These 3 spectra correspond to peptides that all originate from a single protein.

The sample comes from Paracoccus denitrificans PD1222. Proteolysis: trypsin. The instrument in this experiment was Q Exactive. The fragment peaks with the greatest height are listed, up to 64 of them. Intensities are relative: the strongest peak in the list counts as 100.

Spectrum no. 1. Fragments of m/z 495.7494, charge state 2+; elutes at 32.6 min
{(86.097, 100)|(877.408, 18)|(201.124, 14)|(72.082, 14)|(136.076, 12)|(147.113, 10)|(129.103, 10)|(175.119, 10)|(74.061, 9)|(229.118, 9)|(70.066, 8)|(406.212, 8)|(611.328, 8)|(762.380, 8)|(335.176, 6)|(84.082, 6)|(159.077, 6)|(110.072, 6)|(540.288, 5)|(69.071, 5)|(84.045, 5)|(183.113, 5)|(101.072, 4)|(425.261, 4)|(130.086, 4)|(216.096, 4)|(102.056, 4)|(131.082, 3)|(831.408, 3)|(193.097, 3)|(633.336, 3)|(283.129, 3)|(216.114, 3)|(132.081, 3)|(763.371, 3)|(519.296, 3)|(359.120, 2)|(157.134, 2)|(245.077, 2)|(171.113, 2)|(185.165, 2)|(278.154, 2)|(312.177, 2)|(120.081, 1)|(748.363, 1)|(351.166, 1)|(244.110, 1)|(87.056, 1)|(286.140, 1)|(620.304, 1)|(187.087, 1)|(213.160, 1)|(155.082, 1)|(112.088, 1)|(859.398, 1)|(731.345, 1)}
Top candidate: IDENIAGMK
ID confidence: 0.99
What each peak is:
ion	m/z
Imm-E-H2O	84.045
Imm-K-NH3	84.082
Imm-L/I	86.097
Imm-N	87.056
Imm-E	102.056
y1-H2O	129.103
y1-NH3	130.086
y1	147.113
a2	201.124
b2	229.118
internal DE	245.077
y2	278.154
y3	335.176
internal DEN	359.120
y4	406.212
y5	519.296
y6	633.336
y7	762.380
y8-H2O	859.398
y8	877.408

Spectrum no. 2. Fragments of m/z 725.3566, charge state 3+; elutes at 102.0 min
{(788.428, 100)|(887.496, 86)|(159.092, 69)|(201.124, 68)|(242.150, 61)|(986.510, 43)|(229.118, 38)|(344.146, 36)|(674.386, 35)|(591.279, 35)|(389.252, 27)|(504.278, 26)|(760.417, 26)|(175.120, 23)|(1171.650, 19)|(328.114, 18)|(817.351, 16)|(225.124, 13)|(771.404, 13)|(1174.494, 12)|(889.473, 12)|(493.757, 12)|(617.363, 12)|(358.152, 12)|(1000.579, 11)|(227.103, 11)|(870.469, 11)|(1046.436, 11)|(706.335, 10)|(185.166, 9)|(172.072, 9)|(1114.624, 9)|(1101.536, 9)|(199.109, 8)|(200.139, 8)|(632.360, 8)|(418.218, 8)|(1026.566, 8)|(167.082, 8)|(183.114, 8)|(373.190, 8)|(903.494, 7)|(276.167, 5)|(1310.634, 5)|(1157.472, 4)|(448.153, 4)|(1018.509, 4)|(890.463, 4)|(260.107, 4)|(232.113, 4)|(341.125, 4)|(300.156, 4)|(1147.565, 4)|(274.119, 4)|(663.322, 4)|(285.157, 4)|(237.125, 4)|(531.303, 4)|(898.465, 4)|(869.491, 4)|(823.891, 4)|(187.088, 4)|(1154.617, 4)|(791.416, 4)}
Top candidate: LQMGGSDQWGNIVNGIDLTR
ID confidence: 0.90
What each peak is:
ion	m/z
Imm-W	159.092
internal GN	172.072
y1	175.120
internal ID-CO	201.124
b2-NH3	225.124
internal ID	229.118
internal QM-CO	232.113
b2	242.150
internal QM	260.107
y2	276.167
internal GNI	285.157
internal WGN	358.152
b3	373.190
y3	389.252
y4	504.278
y5	617.363
y6	674.386
y7-NH3	771.404
y7	788.428
b8	817.351
y8-H2O	869.491
y8-NH3	870.469
y8	887.496
y9	1000.579
y10	1114.624
y11-NH3	1154.617
b11-NH3	1157.472
y11	1171.650
b11	1174.494

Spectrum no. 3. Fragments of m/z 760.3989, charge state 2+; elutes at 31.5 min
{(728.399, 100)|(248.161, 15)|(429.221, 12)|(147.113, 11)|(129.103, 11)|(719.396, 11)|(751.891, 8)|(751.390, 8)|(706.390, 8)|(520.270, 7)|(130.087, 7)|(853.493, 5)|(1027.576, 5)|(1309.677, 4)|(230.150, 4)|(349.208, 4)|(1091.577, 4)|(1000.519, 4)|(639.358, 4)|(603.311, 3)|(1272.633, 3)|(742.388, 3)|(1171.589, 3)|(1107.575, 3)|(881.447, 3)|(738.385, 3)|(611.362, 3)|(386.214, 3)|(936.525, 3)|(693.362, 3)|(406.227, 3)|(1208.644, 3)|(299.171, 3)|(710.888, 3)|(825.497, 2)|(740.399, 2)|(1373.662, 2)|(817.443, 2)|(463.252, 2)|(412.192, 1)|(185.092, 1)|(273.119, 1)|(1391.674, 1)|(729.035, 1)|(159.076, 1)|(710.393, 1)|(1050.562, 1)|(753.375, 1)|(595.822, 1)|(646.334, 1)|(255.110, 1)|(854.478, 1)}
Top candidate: TGNRPITLM[Oxidation]GGGTTK
ID confidence: 0.99
What each peak is:
ion	m/z
y1-H2O	129.103
y1-NH3	130.087
y1	147.113
b2	159.076
y2-H2O	230.150
y2	248.161
b3-H2O	255.110
b3	273.119
y3	349.208
y4	406.227
b4-NH3	412.192
b4	429.221
y5	463.252
y6	520.270
y7-CH4SO	603.311
a6	611.362
b6	639.358
precursor-CH4SO++	728.399
b7	740.399
precursor-H2O++	751.390
precursor-NH3++	751.891
y9-CH4SO	817.443
a8	825.497
b8	853.493
y9	881.447
b9-CH4SO	936.525
b9	1000.519
y11-CH4SO	1027.576
b11-CH4SO	1050.562
y11	1091.577
b12	1171.589
b13-CH4SO	1208.644
b13	1272.633

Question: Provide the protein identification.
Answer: Tyrosine--tRNA ligase (tyrS, A1B3B3).

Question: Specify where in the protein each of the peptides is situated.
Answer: TGNRPITLMGGGTTK (67-81), IDENIAGMK (100-108), LQMGGSDQWGNIVNGIDLTR (194-213).

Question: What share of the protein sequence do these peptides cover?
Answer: They account for 44 of the protein's 414 residues (11%).